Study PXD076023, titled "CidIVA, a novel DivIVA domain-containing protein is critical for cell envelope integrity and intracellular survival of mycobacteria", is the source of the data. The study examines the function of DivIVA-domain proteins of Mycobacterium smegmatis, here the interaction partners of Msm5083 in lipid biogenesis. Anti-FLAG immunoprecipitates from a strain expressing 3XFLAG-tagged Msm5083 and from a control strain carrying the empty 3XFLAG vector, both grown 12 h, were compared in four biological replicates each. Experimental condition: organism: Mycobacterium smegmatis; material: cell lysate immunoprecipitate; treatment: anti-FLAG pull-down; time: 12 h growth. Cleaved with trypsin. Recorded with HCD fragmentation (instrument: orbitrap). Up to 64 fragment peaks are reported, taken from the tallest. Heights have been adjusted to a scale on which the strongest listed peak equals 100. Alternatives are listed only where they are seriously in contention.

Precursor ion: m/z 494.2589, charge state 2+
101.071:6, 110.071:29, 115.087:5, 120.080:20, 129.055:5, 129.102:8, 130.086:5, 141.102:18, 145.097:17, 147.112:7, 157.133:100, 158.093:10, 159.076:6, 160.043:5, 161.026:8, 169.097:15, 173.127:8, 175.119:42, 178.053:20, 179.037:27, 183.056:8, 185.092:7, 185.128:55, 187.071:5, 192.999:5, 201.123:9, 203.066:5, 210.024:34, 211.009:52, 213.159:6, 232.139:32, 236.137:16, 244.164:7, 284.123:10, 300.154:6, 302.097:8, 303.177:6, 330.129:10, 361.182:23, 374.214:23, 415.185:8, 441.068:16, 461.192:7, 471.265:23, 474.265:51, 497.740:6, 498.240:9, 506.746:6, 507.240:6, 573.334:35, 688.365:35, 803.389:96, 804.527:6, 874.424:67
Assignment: LAN(deam)DVLEGR, 0.99
Modifications: deamidation on N3
Formula: C41H70N12O16
Mass error: -0.0 ppm
Backbone bonds with an ion: 8 of 8
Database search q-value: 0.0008
Stretches of unproven order: none
Annotated peaks: [(157.133, "a2"), (158.093, "y1-NH3"), (159.076, "AN(deam)-CO internal"), (175.119, "y1"), (185.128, "b2"), (187.071, "AN(deam) internal"), (213.159, "VL internal"), (232.139, "y2"), (300.154, "b3"), (302.097, "AN(deam)D internal"), (330.129, "N(deam)DV internal"), (361.182, "y3"), (415.185, "b4"), (474.265, "y4"), (573.334, "y5"), (688.365, "y6"), (803.389, "y7"), (874.424, "y8")]